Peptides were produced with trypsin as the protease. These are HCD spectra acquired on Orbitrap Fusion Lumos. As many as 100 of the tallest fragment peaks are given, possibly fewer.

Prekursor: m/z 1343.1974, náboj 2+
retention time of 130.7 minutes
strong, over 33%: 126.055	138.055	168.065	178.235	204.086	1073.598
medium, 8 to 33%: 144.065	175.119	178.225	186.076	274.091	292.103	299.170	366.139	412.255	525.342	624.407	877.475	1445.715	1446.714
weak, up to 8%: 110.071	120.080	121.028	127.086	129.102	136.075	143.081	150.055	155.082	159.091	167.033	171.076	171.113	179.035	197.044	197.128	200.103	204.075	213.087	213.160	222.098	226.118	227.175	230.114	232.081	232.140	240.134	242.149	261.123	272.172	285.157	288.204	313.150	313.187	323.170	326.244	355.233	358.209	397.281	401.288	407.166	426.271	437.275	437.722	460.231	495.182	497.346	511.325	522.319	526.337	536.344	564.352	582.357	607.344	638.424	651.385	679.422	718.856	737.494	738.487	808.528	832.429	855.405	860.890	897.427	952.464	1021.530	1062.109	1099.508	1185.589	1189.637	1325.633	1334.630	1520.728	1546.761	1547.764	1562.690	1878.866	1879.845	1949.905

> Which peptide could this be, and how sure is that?
VAQLIVIASDETPC(cam)N(deam)PVPESYLIR (firm)

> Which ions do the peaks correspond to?
y9 at 1073.598, y7 at 877.475, y12 M+1 at 1446.714, b3 at 299.170, b4 at 412.255, y12 at 1445.715, y1 at 175.119, b6 at 624.407, b5 at 525.342, int LIV at 326.244, int AQL at 313.187, y5 at 651.385, imm(Y) at 136.075, y13 M+1 at 1547.764, int AQLI at 426.271, a5 at 497.346, y2 at 288.204, b2 at 171.113, y13 at 1546.761, int IVIA at 397.281, int QLI at 355.233, y3 at 401.288, y4 at 564.352, b7 at 737.494, y21-NH3++ at 1185.589, b8 at 808.528

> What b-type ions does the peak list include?
b2, b3, b4, b5, b6, b7 and b8.